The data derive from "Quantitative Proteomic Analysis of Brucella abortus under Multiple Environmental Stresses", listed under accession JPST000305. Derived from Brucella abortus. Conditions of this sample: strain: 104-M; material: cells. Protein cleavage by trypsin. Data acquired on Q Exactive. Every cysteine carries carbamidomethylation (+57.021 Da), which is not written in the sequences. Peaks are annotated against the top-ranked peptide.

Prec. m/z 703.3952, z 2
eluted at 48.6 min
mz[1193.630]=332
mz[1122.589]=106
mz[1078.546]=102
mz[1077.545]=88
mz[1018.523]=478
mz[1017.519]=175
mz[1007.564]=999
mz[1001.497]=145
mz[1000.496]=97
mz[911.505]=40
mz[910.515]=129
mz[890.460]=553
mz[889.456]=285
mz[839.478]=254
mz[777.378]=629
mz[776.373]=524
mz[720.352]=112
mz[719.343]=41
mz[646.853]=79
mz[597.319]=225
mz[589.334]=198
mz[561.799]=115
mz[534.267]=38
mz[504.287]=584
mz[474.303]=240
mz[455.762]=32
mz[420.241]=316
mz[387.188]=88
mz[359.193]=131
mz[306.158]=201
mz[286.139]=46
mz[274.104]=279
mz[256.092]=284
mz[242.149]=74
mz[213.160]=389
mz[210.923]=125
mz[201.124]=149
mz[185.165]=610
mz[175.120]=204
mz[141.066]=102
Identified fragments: {"175.120": "y1 +R", "474.303": "y4 +SVL", "589.334": "y5 +D", "839.478": "y7 +HI", "420.241": "y7^2", "910.515": "y8 +A", "455.762": "y8^2", "1007.564": "y9 +P", "504.287": "y9^2", "1122.589": "y10 +D", "561.799": "y10^2", "1193.630": "y11 +A", "597.319": "y11^2", "646.853": "y12^2 +V", "213.160": "b2 +LV", "1001.497": "b10-H2O", "185.165": "a2", "286.139": "int VAD", "306.158": "int PAH", "534.267": "int PAHID"}
Candidate peptides: {"LVADPAHIDSVLR": "99%"}
Modified residues: none | Theoretical neutral mass: 1404.7725 Da | Precursor mass error: +2.4 ppm | Matched intensity: 55% | Bonds covered: 9 of 12 | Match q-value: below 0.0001 | Protein: Tryptophan--tRNA ligase (trpS, Q57FN2) | Location: 347-359 | Organism: Brucella abortus